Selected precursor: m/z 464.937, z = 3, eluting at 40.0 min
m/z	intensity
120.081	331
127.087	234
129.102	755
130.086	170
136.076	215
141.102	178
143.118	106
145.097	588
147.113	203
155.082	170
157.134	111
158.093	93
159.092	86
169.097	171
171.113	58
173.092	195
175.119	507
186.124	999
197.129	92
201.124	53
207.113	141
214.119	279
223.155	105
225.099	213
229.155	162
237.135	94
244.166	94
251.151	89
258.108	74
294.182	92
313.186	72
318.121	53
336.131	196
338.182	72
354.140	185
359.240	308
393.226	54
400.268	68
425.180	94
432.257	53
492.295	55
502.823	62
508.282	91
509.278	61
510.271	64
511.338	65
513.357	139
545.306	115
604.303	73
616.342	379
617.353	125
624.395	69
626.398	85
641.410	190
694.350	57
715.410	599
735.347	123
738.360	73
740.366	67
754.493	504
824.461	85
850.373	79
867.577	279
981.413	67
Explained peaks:
  147.11 y1+ +K
  244.17 y2+ +P
  400.27 y3+ +R
  513.36 y4+ +L
  641.41 y5+ +Q
  754.49 y6+ +L
  867.58 y7+ +I
  502.82 y8++ +H
  173.09 b2+ +TA
  129.10 y1-H2O+
  130.09 y1-NH3+
  155.08 b2-H2O+
  145.10 a2+
  336.13 internal ESH-H2O
  338.18 internal SHI
  354.14 internal ESH
  425.18 internal AESH
  492.30 internal HILQ
  511.34 internal LQLR
What it could be:
* TAESHILQLRPK (very strong)
Elemental formula: C61H105N19O18
Calculated mass: 1391.7885 Da
Matched intensity: 36%
Measured neutral mass: 1391.789 Da

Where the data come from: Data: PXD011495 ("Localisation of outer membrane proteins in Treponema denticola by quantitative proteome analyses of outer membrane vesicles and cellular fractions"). The sample under study is from Treponema denticola ATCC 35405. Conditions of this sample: strain: ATCC 35405. Digestion protease: trypsin. Instrument used: Q Exactive.